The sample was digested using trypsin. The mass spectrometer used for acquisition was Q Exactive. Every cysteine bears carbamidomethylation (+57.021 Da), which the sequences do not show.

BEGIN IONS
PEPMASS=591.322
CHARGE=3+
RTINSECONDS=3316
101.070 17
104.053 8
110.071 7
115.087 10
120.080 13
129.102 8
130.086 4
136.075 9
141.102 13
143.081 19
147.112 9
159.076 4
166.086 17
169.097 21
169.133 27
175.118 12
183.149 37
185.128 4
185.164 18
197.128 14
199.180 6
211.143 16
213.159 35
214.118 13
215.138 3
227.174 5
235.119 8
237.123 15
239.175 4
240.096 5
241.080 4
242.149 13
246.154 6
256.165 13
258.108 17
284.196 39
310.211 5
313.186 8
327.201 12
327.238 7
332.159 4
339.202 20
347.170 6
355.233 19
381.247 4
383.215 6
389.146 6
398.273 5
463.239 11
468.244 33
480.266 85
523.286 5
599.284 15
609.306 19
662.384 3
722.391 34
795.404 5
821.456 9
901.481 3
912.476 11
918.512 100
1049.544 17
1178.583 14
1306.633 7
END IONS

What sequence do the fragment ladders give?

A precursor at m/z 591.322 with charge 3+ means a neutral mass of 1770.944 Da.

With water plus a proton (19.018) as the starting point, the y ladder from the C-terminus reads:
y1 175.118: +156.100 = R
y2 246.154: +71.036 = A
y3 383.215: +137.061 = H
y4 480.266: +97.051 = P
y5 609.306: +129.040 = E
y6 722.391: +113.085 = L/I
y7 821.456: +99.065 = V
y8 918.512: +97.056 = P
y9 1049.544: +131.032 = M
y10 1178.583: +129.039 = E
y11 1306.633: +128.050 = Q
What remains between the final y ion and the whole peptide (MH+)? 465.32 = a gap of unknown composition

Stepping through the b ions from the N-terminus, beginning from a proton (1.007):
b2 143.081: +142.074 = a mass that would fit A + A
b3 256.165: +113.084 = L/I

Across the two ladders, b 256.165 to the complement of y 1306.633: 210.16 = a gap of unknown composition

Putting the steps together: [142.074 Da]L[210.16 Da]QEMPVLEPHAR. This is not a full sequence. L stands for leucine or isoleucine, which have the same mass.

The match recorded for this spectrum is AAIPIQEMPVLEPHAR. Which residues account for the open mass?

Gap 142.074 -> AA (142.074)
Gap 210.16 -> PI (210.137)
Peptide mass: 1770.945 Da (calculated).

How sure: 99%
Ions assigned: imm. Q = 101.070, imm. M = 104.053, imm. H = 110.071, a2 = 115.087, b2 = 143.081, PV-28 internal = 169.133, y1 = 175.118, IP-28 internal = 183.149, AI internal = 185.128, VL-28 internal = 185.164, PV internal = 197.128, IP internal = 211.143, VL internal = 213.159, PH internal = 235.119, QE-18 internal = 240.096, IQ internal = 242.149, y2 = 246.154, b3 = 256.165, QE internal = 258.108, PVL internal = 310.211, PIQ internal = 339.202, y3 = 383.215, QEM internal = 389.146, y4-17 = 463.239, PIQE internal = 468.244, y4 = 480.266, PIQEM internal = 599.284, y5 = 609.306, y6 = 722.391, y7 = 821.456, y8-17 = 901.481, y8 = 918.512, y9 = 1049.544, y10 = 1178.583, y11 = 1306.633